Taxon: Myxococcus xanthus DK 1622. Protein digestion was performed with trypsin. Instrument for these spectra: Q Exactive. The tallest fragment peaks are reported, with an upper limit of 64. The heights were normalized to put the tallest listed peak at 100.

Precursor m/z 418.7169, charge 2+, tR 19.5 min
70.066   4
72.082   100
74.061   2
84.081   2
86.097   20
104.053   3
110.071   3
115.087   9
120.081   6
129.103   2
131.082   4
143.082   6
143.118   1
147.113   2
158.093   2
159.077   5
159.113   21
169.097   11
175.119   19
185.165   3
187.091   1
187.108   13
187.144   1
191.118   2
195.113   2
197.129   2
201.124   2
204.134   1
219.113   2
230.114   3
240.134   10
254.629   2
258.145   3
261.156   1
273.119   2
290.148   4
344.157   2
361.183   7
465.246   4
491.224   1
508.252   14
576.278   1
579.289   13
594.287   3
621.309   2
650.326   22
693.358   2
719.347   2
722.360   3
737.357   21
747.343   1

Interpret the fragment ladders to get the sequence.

The precursor m/z of 418.7169 at charge 2+ translates to a neutral mass of 835.419 Da.

y series | from C-terminus | start H2O + H+ (19.018):
y1 175.119: +156.101 = R
y2 290.148: +115.029 = D
y3 361.183: +71.035 = A
y4 508.252: +147.069 = F
y5 579.289: +71.037 = A
y6 650.326: +71.037 = A
y7 737.357: +87.031 = S
Subtract the last y ion from the whole peptide (MH+): 99.07 = V

The b series is read from the N-terminus and starts from a proton (1.007):
b2 187.108: +186.101 = a gap that could be S + V
b3 258.145: +71.037 = A

Calculated mass 835.419 Da; matched peptide VSAAFADR.

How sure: 99%
Fragment assignments: immonium V (72.082) | int. AA-CO (115.087) | immonium F (120.081) | int. SA-CO (131.082) | int. AA (143.082) | y1-NH3 (158.093) | int. SA (159.077) | a2 (159.113) | b2-H2O (169.097) | y1 (175.119) | b2 (187.108) | int. AF-CO (191.118) | int. AF (219.113) | int. SAA (230.114) | b3-H2O (240.134) | y4 2+ (254.629) | b3 (258.145) | y2-NH3 (273.119) | y2 (290.148) | y3-NH3 (344.157) | y3 (361.183) | y4-NH3 (491.224) | y4 (508.252) | y5 (579.289) | y6 (650.326) | y7-H2O (719.347) | y7 (737.357)